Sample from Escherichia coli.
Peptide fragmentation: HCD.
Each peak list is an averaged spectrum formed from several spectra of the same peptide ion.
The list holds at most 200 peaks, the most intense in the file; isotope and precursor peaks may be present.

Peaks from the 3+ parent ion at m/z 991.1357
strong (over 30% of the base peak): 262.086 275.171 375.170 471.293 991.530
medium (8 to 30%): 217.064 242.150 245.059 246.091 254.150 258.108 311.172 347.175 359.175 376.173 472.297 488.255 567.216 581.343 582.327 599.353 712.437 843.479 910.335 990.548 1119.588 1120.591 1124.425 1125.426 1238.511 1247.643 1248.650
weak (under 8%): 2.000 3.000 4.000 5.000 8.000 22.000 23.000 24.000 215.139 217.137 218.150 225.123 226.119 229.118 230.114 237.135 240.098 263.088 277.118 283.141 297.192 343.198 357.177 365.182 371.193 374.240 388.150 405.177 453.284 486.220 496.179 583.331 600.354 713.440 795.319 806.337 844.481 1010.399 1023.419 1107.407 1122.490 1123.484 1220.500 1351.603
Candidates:
1) M[Oxidation]NIIN[Deamidated]GGEHADNNVDIQEFMIQPVGAK (60%)
2) M[Oxidation]NIINGGEHADNN[Deamidated]VDIQEFMIQPVGAK (20%)
3) M[Oxidation]NIINGGEHADN[Deamidated]NVDIQEFMIQPVGAK (15%)
Source protein: Enolase (eno, P0A6P9)
What each peak is, taking the likeliest candidate: 218.150 y2, 275.171 y3, 374.240 y4, 471.293 y5, 599.353 y6, 712.437 y7, 843.479 y8, 1119.588 y10, 1247.643 y11, 262.086 b2, 375.170 b3, 488.255 b4, 806.337 b15^2, 582.327 y6-17, 245.059 b2-17, 311.172 b3-64, 347.175 a3, 226.119 int. QP, 229.118 int. IN[Deamidated], 230.114 int. QE-28, 240.098 int. QE-18, 242.150 int. IQ, 254.150 int. PVG, 258.108 int. QE, 277.118 int. EF, 357.177 int. DIQ, 371.193 int. IQE, 405.177 int. QEF, 486.220 int. DIQE, 263.088 b2+i, 376.173 b3+i, 472.297 y5+i, 583.331 y6-17+i, 600.354 y6+i, 713.440 y7+i, 844.481 y8+i, 1120.591 y10+i, 1248.650 y11+i